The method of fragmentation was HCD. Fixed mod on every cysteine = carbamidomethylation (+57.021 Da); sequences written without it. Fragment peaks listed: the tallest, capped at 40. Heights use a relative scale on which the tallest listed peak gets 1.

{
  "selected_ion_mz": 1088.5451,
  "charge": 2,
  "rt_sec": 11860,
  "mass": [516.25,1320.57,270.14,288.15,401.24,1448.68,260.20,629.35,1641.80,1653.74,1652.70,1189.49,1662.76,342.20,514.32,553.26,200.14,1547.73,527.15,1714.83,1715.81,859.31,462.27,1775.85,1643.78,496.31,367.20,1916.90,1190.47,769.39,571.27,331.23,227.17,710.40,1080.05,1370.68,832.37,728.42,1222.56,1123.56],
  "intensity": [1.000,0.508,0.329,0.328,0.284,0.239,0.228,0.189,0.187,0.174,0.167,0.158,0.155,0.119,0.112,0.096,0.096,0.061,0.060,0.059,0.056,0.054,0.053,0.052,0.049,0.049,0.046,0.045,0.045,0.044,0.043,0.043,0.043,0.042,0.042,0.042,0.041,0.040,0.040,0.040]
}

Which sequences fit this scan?
SSILLDVKPWDDETDMAKL (secure)

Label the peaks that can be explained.
mz,ion
200.14,int. AK
227.17,int. IL
260.20,y2+
270.14,b3-H2O+
288.15,b3+
331.23,y3+
342.20,int. LLD
401.24,b4+
462.27,y4+
496.31,b5-H2O+
514.32,b5+
629.35,b6+
710.40,b7-H2O+
728.42,b7+
1080.05,precursor-NH3++
1320.57,y11+
1448.68,y12+
1547.73,y13+
1662.76,y14+
1714.83,b15+
1775.85,y15+
1916.90,b17+

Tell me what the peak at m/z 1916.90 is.
m/z: 1916.90 | Ion: b17+ | Description: the first 17 residues (SSILLDVKPWDDETDMA), charge 1+

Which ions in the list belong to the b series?
b3, b4, b5, b6, b7, b15 and b17.